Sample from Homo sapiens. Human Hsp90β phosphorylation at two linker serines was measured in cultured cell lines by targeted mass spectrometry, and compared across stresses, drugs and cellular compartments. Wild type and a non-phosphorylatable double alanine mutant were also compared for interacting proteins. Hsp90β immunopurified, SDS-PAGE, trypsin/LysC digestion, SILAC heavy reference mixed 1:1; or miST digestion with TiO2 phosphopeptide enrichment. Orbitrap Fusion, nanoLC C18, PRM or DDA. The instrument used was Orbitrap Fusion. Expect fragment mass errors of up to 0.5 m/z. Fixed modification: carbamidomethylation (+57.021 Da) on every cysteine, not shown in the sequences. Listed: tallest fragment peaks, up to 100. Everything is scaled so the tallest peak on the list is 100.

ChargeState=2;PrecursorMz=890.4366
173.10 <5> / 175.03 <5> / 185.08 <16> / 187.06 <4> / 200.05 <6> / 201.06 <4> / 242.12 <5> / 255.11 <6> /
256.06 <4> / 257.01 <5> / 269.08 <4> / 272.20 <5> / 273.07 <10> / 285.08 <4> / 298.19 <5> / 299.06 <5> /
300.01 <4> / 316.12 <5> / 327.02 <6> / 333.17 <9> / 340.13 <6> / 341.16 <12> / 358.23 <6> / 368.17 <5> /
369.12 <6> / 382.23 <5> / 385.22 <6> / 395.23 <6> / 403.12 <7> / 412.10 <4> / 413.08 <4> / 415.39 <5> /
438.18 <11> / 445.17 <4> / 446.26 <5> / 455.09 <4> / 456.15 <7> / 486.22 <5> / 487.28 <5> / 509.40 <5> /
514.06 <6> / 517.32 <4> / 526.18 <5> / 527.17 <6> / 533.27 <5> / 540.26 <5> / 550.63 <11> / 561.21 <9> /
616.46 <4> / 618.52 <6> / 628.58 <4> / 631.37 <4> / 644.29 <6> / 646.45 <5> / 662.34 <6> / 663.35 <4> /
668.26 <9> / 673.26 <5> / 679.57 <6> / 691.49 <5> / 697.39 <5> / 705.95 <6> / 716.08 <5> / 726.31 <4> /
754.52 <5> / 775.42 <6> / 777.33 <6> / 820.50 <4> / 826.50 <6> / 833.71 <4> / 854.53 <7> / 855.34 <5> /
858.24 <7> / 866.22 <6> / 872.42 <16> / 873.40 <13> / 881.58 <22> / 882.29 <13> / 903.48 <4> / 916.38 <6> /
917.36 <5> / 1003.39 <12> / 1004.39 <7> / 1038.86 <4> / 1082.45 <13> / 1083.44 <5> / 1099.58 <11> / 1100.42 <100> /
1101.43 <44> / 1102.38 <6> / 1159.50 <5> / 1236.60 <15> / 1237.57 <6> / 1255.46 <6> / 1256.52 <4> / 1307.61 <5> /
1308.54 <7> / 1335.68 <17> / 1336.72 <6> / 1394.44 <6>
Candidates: {"QGSLSAK[Label:13C(6)15N(2)]PPESEGFGDR[Label:13C(6)15N(4)]": "secure, 99%"}
Calculated mass: 1778.8554 Da | Explained intensity: 47% | Backbone bonds with an ion: 8 of 16 | Source protein: Ankyrin repeat domain-containing protein 27 (ANKRD27, Q96NW4) | Position in protein: 364-380 | Protein's organism: Homo sapiens
Peaks accounted for:
185.08,y(1)
255.11,b(3)-18
273.07,b(3)
340.13,y(3)-17
358.23,a(4)
368.17,b(4)-18
369.12,b(4)-17
438.18,b(9)^2
445.17,a(5)
455.09,b(5)-18
456.15,b(5)-17
486.22,y(4)-18
526.18,b(6)-18
527.17,b(6)-17
550.63,y(10)^2
561.21,y(5)
662.34,b(7)-18
673.26,y(6)-17
881.58,precursor-18^2
882.29,precursor-17^2
1003.39,y(9)
1004.39,y(9)+i
1082.45,y(10)-18
1100.42,y(10)
1101.43,y(10)+i
1236.60,y(11)
1237.57,y(11)+i
1307.61,y(12)